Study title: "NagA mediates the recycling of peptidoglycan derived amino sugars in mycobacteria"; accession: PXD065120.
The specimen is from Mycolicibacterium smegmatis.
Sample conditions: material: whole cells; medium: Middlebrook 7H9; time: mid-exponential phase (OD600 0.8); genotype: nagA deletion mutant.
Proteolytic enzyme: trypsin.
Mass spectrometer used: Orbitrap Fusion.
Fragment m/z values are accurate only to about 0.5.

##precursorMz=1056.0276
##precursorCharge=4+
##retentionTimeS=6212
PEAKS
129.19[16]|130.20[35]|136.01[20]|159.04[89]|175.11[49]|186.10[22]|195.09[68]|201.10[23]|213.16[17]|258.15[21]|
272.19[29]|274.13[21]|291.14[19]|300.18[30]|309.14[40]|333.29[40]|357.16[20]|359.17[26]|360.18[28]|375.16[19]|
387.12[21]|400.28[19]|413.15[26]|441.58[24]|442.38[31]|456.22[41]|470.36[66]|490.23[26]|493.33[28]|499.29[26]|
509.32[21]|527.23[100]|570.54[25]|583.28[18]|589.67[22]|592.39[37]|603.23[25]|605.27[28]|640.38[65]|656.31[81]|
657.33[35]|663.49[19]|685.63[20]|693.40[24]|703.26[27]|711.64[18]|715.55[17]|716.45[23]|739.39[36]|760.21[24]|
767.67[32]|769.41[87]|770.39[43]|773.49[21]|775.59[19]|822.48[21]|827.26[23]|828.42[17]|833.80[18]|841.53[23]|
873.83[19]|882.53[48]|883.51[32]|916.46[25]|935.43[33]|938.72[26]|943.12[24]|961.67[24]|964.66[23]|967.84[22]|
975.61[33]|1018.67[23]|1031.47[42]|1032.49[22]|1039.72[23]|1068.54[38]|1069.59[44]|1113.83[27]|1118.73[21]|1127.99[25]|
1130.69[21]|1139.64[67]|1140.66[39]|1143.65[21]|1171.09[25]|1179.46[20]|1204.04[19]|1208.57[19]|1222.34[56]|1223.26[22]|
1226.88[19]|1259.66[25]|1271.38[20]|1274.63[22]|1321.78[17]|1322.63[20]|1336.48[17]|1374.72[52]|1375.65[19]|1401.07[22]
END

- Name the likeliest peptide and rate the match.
  LIEHVDDLTDGLTEEVSSYRPTPEANSIAWLLWHSAR
Posterior probability: 99%

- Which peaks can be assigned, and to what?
  159.04 -> imm W, 769.41 -> y6, 656.31 -> y5, 1139.64 -> y9, 470.36 -> y4, 175.11 -> y1, 882.53 -> y7, 770.39 -> y6 M+1, 333.29 -> y3, 1140.66 -> y9 M+1, 1068.54 -> y8, 592.39 -> b5, 657.33 -> y5 M+1, 935.43 -> b8, 883.51 -> y7 M+1, 493.33 -> b4, 570.54 -> y9^2, 822.48 -> b7, 1271.38 -> y22^2, 136.01 -> imm Y, 1208.57 -> b11, 1321.78 -> b12 or y11-18